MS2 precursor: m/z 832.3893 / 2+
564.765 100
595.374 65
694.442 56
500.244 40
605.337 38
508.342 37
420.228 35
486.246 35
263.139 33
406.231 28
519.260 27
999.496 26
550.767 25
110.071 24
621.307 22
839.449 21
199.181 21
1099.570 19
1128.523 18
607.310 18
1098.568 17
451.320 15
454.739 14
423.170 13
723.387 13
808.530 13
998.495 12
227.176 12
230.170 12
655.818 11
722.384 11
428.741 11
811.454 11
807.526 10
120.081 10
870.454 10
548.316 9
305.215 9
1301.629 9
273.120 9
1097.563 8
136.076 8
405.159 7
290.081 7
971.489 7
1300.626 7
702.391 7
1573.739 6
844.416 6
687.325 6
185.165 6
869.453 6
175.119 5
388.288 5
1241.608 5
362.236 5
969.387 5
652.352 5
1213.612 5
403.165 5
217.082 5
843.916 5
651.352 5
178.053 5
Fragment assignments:
263.139,y(2) +PF
423.170,y(3) +C[Carbamidomethyl]
362.236,b(1) +[TMTpro]-G
548.316,b(2) +W
605.337,b(3) +G
702.391,b(4) +P
839.449,b(5) +H
420.228,b(5)++
500.244,b(6)++ +C[Carbamidomethyl]
1128.523,b(7) +E
564.765,b(7)++
1241.608,b(8) +I
621.307,b(8)++
405.159,y(3)-H2O
811.454,a(5)
1213.612,a(8)
403.165,int C[Carbamidomethyl]EI
110.071,imm. H
120.081,imm. F
305.215,intact tag
Sequence: [TMTpro]-GWGPHC[Carbamidomethyl]EIC[Carbamidomethyl]PF (99%)
Molecular formula: C69[13C]7H107N17[15N]2O19S2 | Precursor mass error: +2.0 ppm | Cleavages seen: 9 of 10 | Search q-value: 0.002 | Source protein: Fibrillin-1 (Fbn1, Q61554) | Location: 2372-2382 | Species: Mus musculus | Precursor neutral mass: 1662.764 Da | Termini: one end was not made by the enzyme | Order not shown by the fragments: P10-F11

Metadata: The study covers Acyrthosiphon pisum and Mus musculus. Conditions of this sample: material: tissue membrane protein fraction (pooled TMT mix of six tissues); tmt channels: kidney, heart, brain, liver, brown adipose tissue, white adipose tissue (2 replicates each), tissue mixture; extract: SDC-ACE enriched de-palmitoylated peptides; method: TMTpro labelling, high pH RP fractionation, Orbitrap Exploris 480, HCD; fraction: high pH fraction 04. Proteins were subjected to digestion with trypsin. Spectra were acquired by HCD fragmentation.